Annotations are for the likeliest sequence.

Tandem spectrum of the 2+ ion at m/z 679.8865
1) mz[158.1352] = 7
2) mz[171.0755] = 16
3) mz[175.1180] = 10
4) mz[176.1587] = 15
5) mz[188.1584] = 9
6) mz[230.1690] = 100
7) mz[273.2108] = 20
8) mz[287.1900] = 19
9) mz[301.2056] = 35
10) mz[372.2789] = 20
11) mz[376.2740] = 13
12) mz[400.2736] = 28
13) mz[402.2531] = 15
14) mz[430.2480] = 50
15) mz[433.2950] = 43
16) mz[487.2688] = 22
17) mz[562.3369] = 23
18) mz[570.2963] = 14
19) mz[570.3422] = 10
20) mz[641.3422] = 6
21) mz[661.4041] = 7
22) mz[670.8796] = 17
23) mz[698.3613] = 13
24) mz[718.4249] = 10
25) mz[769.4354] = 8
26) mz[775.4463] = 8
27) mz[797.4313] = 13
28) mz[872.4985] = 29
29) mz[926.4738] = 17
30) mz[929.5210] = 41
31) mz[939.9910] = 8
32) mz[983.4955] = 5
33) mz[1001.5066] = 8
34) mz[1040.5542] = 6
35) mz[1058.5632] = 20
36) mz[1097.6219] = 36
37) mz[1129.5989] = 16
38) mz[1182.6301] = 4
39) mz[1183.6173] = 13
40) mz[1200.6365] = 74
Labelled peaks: 230.1690 [intact tag], 273.2108 [a1], 301.2056 [b1], 376.2740 [y1], 402.2531 [a2], 430.2480 [b2], 433.2950 [y2], 487.2688 [b3], 562.3369 [y3], 641.3422 [b5], 661.4041 [y4], 670.8796 [prec-H2O(2+)], 698.3613 [b6], 718.4249 [y5], 769.4354 [a7], 775.4463 [y6], 797.4313 [b7], 872.4985 [y7], 926.4738 [b8], 929.5210 [y8], 983.4955 [b9], 1040.5542 [y9-H2O], 1058.5632 [y9]
Putative peptide: (+229.16)-AEGPGGVEGK(+229.16) (confidence 0.99)
Modified residues: a TMT 6/10/11-plex tag on the N-terminus and a TMT 6/10/11-plex tag on K10
Elemental formula: C53[13C]8H101N13[15N]2O19
Calculated mass: 1357.7607 Da
Backbone bonds with an ion: 9 of 9
Organism: Nematostella vectensis
Precursor neutral mass: 1357.758 Da
Order not fixed by the main ion series: none

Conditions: The sample was sourced from Nematostella vectensis. The sample: material: decellularized mesoglea (extracellular matrix). The proteins were cleaved with trypsin. The mass spectrometer was Q Exactive.